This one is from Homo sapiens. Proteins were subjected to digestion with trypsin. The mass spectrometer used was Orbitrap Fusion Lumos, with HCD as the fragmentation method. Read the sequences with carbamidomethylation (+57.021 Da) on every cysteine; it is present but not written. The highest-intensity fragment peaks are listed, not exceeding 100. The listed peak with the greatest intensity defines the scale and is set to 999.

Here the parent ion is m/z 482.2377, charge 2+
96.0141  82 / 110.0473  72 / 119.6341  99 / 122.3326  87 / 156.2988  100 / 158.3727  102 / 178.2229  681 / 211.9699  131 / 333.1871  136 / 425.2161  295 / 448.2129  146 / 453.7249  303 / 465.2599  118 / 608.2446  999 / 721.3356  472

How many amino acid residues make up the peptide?
Residue count: 7.

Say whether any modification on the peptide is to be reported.
Yes. Modification(s): a diglycine remnant of ubiquitin on K1.

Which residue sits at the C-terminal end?
Arginine, written R.

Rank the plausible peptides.
K[+114.0429]LCDSAR
Certainty: 99%
Could also be: n/a

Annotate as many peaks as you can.
y3 (333.19), y4 (448.21), y5 (608.24), y6 (721.34)

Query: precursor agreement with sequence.
The calculated value is m/z 482.2375, and the resulting error is +0.5 ppm.

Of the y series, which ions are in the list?
y3, y4, y5 and y6.